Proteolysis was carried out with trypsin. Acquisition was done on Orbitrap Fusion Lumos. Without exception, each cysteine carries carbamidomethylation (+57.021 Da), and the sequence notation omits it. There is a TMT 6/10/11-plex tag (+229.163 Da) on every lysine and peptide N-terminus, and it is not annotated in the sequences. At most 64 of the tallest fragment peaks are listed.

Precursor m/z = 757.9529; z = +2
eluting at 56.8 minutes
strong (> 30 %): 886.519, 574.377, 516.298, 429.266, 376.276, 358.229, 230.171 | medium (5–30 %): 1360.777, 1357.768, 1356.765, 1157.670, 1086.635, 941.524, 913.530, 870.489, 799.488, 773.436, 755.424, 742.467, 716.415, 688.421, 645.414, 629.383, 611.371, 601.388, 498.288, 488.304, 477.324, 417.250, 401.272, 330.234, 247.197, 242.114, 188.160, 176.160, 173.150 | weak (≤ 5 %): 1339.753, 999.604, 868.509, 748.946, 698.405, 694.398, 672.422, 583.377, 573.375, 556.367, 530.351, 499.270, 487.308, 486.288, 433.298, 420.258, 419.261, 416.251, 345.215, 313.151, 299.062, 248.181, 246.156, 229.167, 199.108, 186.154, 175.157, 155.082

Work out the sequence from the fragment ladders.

At charge 2+, a precursor m/z of 757.9529 gives a neutral mass of 1513.891 Da.

Take water plus a proton (19.018) as the start and read the y series from the C-terminus:
y1 376.276: +357.258 = K(+229.16)
y2 477.324: +101.048 = T
y3 574.377: +97.053 = P
y4 645.414: +71.037 = A
y5 742.467: +97.053 = P
y6 799.488: +57.021 = G
y7 886.519: +87.031 = S
y8 999.604: +113.085 = L/I
y9 1086.635: +87.031 = S
y10 1157.670: +71.035 = A
Subtract the last y ion from the whole peptide (MH+): 357.23 = Q with the terminal +229.16

We read the b series from the N-terminus, starting from a proton (1.007):
b1 358.229: +357.222 = Q with the terminal +229.16
b2 429.266: +71.037 = A
b3 516.298: +87.032 = S
b4 629.383: +113.085 = L/I
b5 716.415: +87.032 = S
b6 773.436: +57.021 = G
b7 870.489: +97.053 = P
b8 941.524: +71.035 = A
From the last b ion to the whole peptide (MH+ - H2O): 555.36 = a gap, left open

The matching sequence is QASISGPAPTK, which has a calculated mass of 1513.887 Da. The steps do not tell L from I, so the letters chosen there are not shown by the ladders.

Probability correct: 0.99
Labelled peaks: 155.082: int. GP; 199.108: int. PT; 230.171: intact tag; 242.114: int. SGP; 313.151: int. SGPA; 330.234: a1; 358.229: b1; 376.276: y1; 401.272: a2; 429.266: b2; 477.324: y2; 488.304: a3; 498.288: b3-18; 499.270: b3-17; 516.298: b3; 556.367: y3-18; 574.377: y3; 601.388: a4; 611.371: b4-18; 629.383: b4; 645.414: y4; 688.421: a5; 698.405: b5-18; 716.415: b5; 742.467: y5; 748.946: prec-18^2; 755.424: b6-18; 773.436: b6; 799.488: y6; 868.509: y7-18; 870.489: b7; 886.519: y7; 913.530: a8; 941.524: b8; 999.604: y8; 1086.635: y9; 1157.670: y10